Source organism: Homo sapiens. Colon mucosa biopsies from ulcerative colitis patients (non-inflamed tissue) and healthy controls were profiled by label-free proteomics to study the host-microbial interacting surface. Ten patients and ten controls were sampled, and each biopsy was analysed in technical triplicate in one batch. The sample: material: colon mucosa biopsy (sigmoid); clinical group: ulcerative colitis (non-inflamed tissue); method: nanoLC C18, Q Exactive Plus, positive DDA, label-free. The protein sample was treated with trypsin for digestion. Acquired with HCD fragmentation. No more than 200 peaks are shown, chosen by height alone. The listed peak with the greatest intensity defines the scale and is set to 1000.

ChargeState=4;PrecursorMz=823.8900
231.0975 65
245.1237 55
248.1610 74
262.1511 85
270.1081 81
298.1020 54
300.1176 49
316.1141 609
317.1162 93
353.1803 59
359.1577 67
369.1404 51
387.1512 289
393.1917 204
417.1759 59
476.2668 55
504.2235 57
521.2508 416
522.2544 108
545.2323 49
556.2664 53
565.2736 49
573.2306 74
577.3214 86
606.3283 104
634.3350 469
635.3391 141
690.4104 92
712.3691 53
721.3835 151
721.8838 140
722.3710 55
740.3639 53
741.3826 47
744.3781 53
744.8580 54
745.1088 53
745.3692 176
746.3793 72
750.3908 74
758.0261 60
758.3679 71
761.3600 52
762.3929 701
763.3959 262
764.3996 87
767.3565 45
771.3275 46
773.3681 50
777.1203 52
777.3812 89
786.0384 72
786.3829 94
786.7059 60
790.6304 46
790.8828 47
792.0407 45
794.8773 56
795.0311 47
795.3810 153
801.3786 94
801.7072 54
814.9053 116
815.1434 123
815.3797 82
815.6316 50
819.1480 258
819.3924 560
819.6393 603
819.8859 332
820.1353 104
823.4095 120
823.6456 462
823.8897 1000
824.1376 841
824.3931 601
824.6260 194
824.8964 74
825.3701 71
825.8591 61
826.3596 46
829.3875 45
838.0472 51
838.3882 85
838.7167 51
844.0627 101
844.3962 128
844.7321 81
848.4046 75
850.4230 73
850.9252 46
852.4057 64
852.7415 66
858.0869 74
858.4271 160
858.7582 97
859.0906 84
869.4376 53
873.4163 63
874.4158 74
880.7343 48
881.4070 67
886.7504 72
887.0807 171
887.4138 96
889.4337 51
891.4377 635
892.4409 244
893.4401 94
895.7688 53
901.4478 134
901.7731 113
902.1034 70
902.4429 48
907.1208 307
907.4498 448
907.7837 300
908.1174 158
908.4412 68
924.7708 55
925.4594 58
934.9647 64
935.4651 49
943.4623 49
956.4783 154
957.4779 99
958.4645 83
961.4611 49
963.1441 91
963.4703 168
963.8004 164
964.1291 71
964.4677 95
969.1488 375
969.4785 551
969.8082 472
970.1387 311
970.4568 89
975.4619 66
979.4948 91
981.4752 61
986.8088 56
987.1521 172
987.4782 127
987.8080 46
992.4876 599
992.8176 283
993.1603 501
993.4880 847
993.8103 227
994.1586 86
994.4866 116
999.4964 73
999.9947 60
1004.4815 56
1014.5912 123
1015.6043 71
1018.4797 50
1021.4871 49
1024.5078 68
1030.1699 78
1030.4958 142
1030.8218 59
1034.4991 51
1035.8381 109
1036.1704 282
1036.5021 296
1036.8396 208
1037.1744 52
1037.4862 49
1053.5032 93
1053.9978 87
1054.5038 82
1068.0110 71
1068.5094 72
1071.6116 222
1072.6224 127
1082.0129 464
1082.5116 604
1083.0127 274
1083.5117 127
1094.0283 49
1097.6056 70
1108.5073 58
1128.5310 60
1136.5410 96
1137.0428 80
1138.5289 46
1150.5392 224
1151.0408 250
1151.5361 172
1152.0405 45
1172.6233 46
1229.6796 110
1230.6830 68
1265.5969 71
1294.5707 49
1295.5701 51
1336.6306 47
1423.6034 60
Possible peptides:
* DAEAWFTSRTEELNREVAGHTEQLQMSR selected as M+1 (0.90)
Mods: none; Monoisotopic mass: 3290.5375 Da; Matched intensity: 68%; Species: Homo sapiens; Observed mass: 3291.531 Da (M+1 peak)
Marked peaks:
* 231.10 = internal TE
* 245.12 = y2-NH3
* 262.15 = y2
* 298.10 = b3-H2O
* 316.11 = b3
* 317.12 = b3 13C
* 359.16 = a4
* 369.14 = b4-H2O
* 387.15 = b4
* 393.19 = y3
* 504.22 = y4-NH3
* 521.25 = y4
* 522.25 = y4 13C
* 545.23 = a5
* 556.27 = y9-H2O++
* 565.27 = y9++
* 573.23 = b5
* 634.34 = y5
* 635.34 = y5 13C
* 744.38 = y6-H2O
* 745.37 = y6-NH3
* 746.38 = y6-NH3 13C
* 762.39 = y6
* 763.40 = y6 13C
* 764.40 = y6 13C2
* 767.36 = b20+++
* 795.38 = y20+++
* 819.15 = precursor-H2O++++
* 819.39 = precursor-NH3++++
* 819.64 = precursor-NH3++++ 13C
* 819.89 = precursor-NH3++++ 13C2
* 820.14 = precursor-NH3++++ 13C3
* 823.65 = precursor++++
* 823.89 = precursor++++ 13C
* 824.14 = precursor++++ 13C2
* 824.39 = precursor++++ 13C3
* 825.86 = b14++
* 826.36 = b14++ 13C
* 844.06 = b22+++
* 844.40 = b22+++ 13C
* 844.73 = b22+++ 13C2
* 858.09 = y22+++
* 858.43 = y22+++ 13C
* 858.76 = y22+++ 13C2
* 859.09 = y22+++ 13C3
* 869.44 = y15-H2O++
* 873.42 = y7-H2O
* 874.42 = y7-NH3
* 886.75 = b23+++
* 887.08 = b23+++ 13C
* 887.41 = b23+++ 13C2
* 891.44 = y7
* 892.44 = y7 13C
* 893.44 = y7 13C2
* 907.12 = y23+++
* 907.45 = y23+++ 13C
* 907.78 = y23+++ 13C2
* 908.12 = y23+++ 13C3
* 934.96 = y16++
* 935.47 = y16++ 13C
* 969.15 = y24+++
* 969.48 = y24+++ 13C
* 969.81 = y24+++ 13C2
* 970.14 = y24+++ 13C3
* 975.46 = y8-NH3
* 992.49 = y8
* 993.49 = y8 13C
* 994.49 = y8 13C2
* 999.50 = y17++
* 999.99 = y17++ 13C
* 1035.84 = y26+++
* 1036.17 = y26+++ 13C
* 1036.50 = y26+++ 13C2
* 1036.84 = y26+++ 13C3
* 1053.50 = b18++
* 1054.00 = b18++ 13C
* 1054.50 = b18++ 13C2
* 1082.01 = b19++
* 1082.51 = b19++ 13C
* 1083.01 = b19++ 13C2
* 1083.51 = b19++ 13C3
* 1150.54 = b20++
* 1151.04 = b20++ 13C
* 1151.54 = b20++ 13C2
* 1152.04 = b20++ 13C3
* 1265.60 = b22++
* 1294.57 = b11
* 1295.57 = b11 13C
* 1423.60 = b12